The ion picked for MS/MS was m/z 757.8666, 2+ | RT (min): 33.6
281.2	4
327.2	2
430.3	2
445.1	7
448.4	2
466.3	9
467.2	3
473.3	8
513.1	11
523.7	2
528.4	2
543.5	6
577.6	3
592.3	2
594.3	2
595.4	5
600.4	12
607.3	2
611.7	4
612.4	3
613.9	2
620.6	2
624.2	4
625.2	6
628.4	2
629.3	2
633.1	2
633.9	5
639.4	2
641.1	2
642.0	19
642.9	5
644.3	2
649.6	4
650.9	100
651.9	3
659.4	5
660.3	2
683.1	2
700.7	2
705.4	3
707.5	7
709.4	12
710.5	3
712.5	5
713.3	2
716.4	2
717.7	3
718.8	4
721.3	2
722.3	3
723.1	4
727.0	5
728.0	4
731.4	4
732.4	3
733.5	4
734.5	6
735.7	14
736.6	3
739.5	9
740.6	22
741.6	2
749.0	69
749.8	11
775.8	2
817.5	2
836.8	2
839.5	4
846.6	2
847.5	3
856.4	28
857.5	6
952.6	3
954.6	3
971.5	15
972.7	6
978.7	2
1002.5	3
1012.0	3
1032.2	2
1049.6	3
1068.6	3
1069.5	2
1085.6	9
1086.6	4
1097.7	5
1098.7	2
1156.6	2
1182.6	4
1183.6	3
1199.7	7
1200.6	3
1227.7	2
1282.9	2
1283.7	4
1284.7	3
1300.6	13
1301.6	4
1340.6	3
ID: TLTNNDFNEYKR
Match confidence: near certain, 99%
Close rivals: n/a
PTMs: none
Theoretical neutral mass: 1513.7161 Da
Mass error: +1.7 ppm
Share of listed intensity explained: 57%
Cleavages seen: 9 of 11
From protein: Uncharacterized protein (NWMN_0770, A0A0H3K6W5)
Organism: Staphylococcus aureus
Precursor neutral mass: 1513.719 Da
Order taken from the database: T1-L2, Y10-K11
Labelled peaks:
mz,ion
430.3,b4
466.3,y3
467.2,y3 iso1
595.4,y4
600.4,y9++
642.0,y10-H2O++
650.9,y10++
659.4,b6
660.3,b6 iso1
709.4,y5
710.5,y5 iso1
749.0,precursor-H2O++
839.5,y6-NH3
856.4,y6
857.5,y6 iso1
971.5,y7
972.7,y7 iso1
1049.6,b9
1085.6,y8
1086.6,y8 iso1
1182.6,y9-NH3
1183.6,y9-NH3 iso1
1199.7,y9
1200.6,y9 iso1
1283.7,y10-NH3
1284.7,y10-NH3 iso1
1300.6,y10
1301.6,y10 iso1
1340.6,b11

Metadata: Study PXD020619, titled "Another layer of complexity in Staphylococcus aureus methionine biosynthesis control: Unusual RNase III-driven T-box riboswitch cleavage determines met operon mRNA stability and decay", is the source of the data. The sample originates from Staphylococcus aureus subsp. aureus str. Newman. The sample: strain: Newman; material: cells; medium: chemically defined medium without methionine; treatment: methionine addition after methionine deprivation; dose: 10 mM methionine; time: 240 min after methionine addition; method: Orbitrap Elite, label-free. enzyme=trypsin. The data were collected using CID fragmentation. Expect fragment mass errors of up to 0.5 m/z.